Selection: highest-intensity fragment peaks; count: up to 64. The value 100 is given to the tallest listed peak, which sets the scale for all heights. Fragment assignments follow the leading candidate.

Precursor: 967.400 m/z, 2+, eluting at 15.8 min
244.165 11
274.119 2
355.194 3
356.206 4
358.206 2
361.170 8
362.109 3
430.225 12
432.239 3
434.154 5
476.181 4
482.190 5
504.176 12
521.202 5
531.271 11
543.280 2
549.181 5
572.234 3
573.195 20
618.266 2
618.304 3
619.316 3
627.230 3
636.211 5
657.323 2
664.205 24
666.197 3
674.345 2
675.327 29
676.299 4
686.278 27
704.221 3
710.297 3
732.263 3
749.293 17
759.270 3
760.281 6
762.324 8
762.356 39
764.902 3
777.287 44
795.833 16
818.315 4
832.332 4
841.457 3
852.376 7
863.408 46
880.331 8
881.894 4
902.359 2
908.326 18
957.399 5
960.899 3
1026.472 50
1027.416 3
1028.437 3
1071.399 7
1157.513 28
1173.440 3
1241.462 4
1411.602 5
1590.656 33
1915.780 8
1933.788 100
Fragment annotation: 244.165: y2+ | 274.119: internal LC[Carbamidomethyl] | 355.194: y3-H2O+ | 430.225: y4+ | 434.154: internal LC[Carbamidomethyl]C[Carbamidomethyl] | 476.181: a4+ | 504.176: b4+ | 531.271: y5+ | 549.181: internal DLC[Carbamidomethyl]C[Carbamidomethyl] | 618.304: y6+ | 636.211: a5+ | 657.323: y7-H2O+ | 664.205: b5+ | 675.327: y7+ | 749.293: a6+ | 759.270: b6-H2O+ | 762.356: y8+ | 777.287: b6+ | 795.833: y14++ | 852.376: y15++ | 863.408: y9+ | 880.331: a7+ | 908.326: b7+ | 1026.472: y10+ | 1071.399: b8+ | 1157.513: y11+ | 1241.462: b10-H2O+ | 1590.656: y14+ | 1933.788: parent+
Ranking:
- DDLC[Carbamidomethyl]C[Carbamidomethyl]IMYTSGSTGEPK (confident, 99%)
Formula: C78H124N20O31S3 | Cleavages seen: 13 of 16 | From protein: Long-chain-fatty-acid--CoA ligase 1 (FAA1, P30624) | Position in protein: 262-278 | Residues whose order the peaks leave open: G14-E15, P16-K17

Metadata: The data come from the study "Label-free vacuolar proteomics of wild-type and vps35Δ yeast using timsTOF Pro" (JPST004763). Taxonomy: Saccharomyces cerevisiae. Conditions of this sample: strain: BY4741; material: isolated vacuoles; genotype: vps35 deletion; time: stationary phase. The digesting enzyme was trypsin. MS used: timsTOF Pro.